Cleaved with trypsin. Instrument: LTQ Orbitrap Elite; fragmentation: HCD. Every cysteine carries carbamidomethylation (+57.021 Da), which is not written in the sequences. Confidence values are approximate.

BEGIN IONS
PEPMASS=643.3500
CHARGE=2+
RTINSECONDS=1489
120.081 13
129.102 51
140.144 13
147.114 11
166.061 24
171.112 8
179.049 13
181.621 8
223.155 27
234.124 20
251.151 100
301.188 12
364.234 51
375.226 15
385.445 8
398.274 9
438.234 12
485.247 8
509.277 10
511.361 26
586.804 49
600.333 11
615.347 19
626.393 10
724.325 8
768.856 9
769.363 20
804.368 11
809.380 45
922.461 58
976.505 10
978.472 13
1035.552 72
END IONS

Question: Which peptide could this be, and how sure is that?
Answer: LHLIGNEAGAYK
Match probability: 0.99

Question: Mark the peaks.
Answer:
- y1-H2O+, 129.102
- y1+, 147.114
- int(IG), 171.112
- a2+, 223.155
- b2+, 251.151
- b3+, 364.234
- y4+, 438.234
- y5+, 509.277
- y11++, 586.804
- y8+, 809.380
- y9+, 922.461
- b10+, 976.505
- y10+, 1035.552